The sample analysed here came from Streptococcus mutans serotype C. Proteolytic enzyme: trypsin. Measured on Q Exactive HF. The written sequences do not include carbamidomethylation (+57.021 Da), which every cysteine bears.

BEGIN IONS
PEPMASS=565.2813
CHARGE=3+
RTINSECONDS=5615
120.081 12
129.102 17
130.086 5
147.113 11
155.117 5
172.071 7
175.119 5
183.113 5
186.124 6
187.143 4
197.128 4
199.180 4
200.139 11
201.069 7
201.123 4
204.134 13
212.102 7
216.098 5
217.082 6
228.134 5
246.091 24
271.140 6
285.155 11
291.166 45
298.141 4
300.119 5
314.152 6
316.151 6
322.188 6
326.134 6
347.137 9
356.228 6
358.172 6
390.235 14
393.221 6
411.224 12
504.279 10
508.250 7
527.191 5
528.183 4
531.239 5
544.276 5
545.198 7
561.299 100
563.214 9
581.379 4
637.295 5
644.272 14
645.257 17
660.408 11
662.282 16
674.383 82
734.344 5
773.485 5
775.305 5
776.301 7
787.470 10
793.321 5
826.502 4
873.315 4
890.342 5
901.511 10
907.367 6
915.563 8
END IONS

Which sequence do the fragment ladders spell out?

Neutral precursor mass: 1692.822 Da, from m/z 565.2813 at charge 3+.

y ladder (C-terminus first), start = water + proton (19.018):
y1 147.113: +128.095 = K
y2 204.134: +57.021 = G
y3 291.166: +87.032 = S
y4 390.235: +99.069 = V
y5 504.279: +114.044 = N
y6 561.299: +57.020 = G
y7 674.383: +113.084 = L/I
y8 787.470: +113.087 = L/I
y9 901.511: +114.041 = N
Gap from the last y ion to MH+: 792.32 = a gap (residues unknown)

b ladder (N-terminus first), start = proton (1.007):
b2 246.091: +245.084 = a mass that would fit M + N
b3 347.137: +101.046 = T
b5 563.214: +216.077 = a mass that would fit D + T, or E + S
b6 662.282: +99.068 = V
b7 793.321: +131.039 = M
b8 907.367: +114.046 = N

Result: (245.084 Da)T(216.077 Da)VMNLLGNVSGK, incomplete where a mass is shown. Mass does not tell L from I, so L stands for either.

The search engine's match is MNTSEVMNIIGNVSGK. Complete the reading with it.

245.084 = MN (calculated 245.083)
216.077 = SE (calculated 216.075)
The whole peptide comes to 1692.817 Da, against 1692.822 measured.

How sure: secure
Fragment ions: 147.11 y1, 204.13 y2, 291.17 y3, 390.24 y4, 504.28 y5, 561.30 y6, 674.38 y7, 787.47 y8, 901.51 y9, 246.09 b2, 347.14 b3, 563.21 b5, 662.28 b6, 793.32 b7, 907.37 b8, 129.10 y1-H2O, 130.09 y1-NH3, 186.12 y2-H2O, 544.28 y6-NH3, 545.20 b5-H2O, 644.27 b6-H2O, 645.26 b6-NH3, 775.31 b7-H2O, 776.30 b7-NH3, 890.34 b8-NH3, 172.07 int GN, 200.14 int NI-CO, 216.10 int NT, 217.08 int SE, 228.13 int NI, 271.14 int GNV, 285.16 int IGN, 298.14 int SEV-H2O, 316.15 int SEV, 358.17 int GNVS